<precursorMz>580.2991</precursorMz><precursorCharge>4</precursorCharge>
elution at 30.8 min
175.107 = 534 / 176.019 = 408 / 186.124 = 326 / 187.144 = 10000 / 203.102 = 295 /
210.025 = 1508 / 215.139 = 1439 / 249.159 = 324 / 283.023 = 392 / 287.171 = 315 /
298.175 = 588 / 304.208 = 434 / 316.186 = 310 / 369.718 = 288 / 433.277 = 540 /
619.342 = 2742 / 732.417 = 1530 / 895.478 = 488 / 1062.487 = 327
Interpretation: TLTTISEKSADEFYLGETGKK
How sure: strong
Could also be: none in contention
Mods: none
Formula: C102H164N24O37
Calculated mass: 2317.1689 Da
Precursor mass error: -0.7 ppm
Protein: Scol-GGT (A0A646QD69)
Order not fixed by the main ion series: T1-L2, T4-F13, G16-E17, T18-K21
Fragment matches: 175.107 = int(TT-CO), 186.124 = int(GK), 187.144 = a(2), 203.102 = int(TT), 215.139 = b(2), 287.171 = int(KSA), 298.175 = b(3)-H2O, 316.186 = b(3), 433.277 = y(4), 619.342 = y(6), 732.417 = y(7), 895.478 = y(8)

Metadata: The sample: organism: Hemiscolopendra marginata; material: whole venom; extract: tryptic digest with spiked E. coli protein standards. Proteolytic enzyme: trypsin. Acquired on Q Exactive HF.